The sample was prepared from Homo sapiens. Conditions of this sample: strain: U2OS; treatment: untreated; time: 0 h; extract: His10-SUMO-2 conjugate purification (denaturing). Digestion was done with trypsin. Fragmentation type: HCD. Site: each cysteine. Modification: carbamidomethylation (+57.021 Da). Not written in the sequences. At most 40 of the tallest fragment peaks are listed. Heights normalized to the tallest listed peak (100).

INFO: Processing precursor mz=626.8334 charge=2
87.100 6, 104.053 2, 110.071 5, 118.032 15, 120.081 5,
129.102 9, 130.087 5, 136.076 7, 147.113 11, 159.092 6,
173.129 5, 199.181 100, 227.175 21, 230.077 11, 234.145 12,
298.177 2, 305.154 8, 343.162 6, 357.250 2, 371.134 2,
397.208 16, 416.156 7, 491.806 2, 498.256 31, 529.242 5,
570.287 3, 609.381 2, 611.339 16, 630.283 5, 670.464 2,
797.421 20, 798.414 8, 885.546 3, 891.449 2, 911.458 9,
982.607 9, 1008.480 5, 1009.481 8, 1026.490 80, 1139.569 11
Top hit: LLN(deam)NWLTYSK - 0.98
Elemental formula: C59H89N13O17 | Calculated mass: 1251.6499 Da | Mass error: +1.8 ppm | Source protein: Serine/threonine-protein phosphatase 1 regulatory subunit 10 (PPP1R10, Q96QC0) | Location: 74-83 | Organism: Homo sapiens | Order not fixed by the main ion series: none
Fragment matches:
  147.113 y1
  234.145 y2
  397.208 y3
  498.256 y4
  611.339 y5
  797.421 y6
  911.458 y7
  1026.490 y8
  1139.569 y9
  570.287 y9(2+)
  227.175 b2
  129.102 y1-18
  130.087 y1-17
  1008.480 y8-18
  199.181 a2
  230.077 internal N(deam)N
  343.162 internal LN(deam)N
  416.156 internal N(deam)NW
  529.242 internal LN(deam)NW
  136.076 Y immonium
  159.092 W immonium